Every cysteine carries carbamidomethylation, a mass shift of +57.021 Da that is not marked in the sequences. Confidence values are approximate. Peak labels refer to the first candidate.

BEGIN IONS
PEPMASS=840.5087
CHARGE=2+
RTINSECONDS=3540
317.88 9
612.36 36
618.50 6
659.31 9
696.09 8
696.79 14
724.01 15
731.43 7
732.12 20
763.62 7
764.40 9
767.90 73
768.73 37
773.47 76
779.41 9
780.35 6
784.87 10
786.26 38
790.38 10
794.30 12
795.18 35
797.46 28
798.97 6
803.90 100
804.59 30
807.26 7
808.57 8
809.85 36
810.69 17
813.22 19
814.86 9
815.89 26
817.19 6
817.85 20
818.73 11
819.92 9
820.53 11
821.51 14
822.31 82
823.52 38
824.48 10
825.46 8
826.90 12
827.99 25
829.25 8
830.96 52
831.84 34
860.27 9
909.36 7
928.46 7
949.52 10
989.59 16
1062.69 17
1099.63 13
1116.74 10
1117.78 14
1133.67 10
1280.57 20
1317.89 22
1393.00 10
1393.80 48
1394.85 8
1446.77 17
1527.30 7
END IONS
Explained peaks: 618.50 (y5) | 731.43 (y6) | 989.59 (y8) | 1117.78 (y9) | 1317.89 (y11) | 1446.77 (y12) | 724.01 (y12^2) | 773.47 (y13^2) | 820.53 (b7) | 949.52 (b8) | 1062.69 (b9) | 1133.67 (b10) | 1280.57 (b11) | 1393.80 (b12) | 1099.63 (y9-H2O) | 1116.74 (b10-NH3) | 1394.85 (b12 isotope)
Candidate peptides: {"K[Label:13C(6)]VESLQEEIAFLK[Label:13C(6)]K[Label:13C(6)]": "99%"}
Error: +1.5 ppm | Bonds covered: 11 of 13 | Taxon: Mus musculus | Order not shown by the fragments: S4-L5

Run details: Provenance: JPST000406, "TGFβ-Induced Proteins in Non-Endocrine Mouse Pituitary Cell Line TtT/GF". The sample was prepared from Mus musculus. Conditions of this sample: strain: TtT/GF; material: cultured cells; silac mix: vehicle (light) and SB431542 TGFβ receptor I inhibitor (heavy); fraction: fraction 12. The digestion used trypsin. Instrument: LTQ Orbitrap. Fragments were measured at unit resolution, so match them within 0.5 m/z.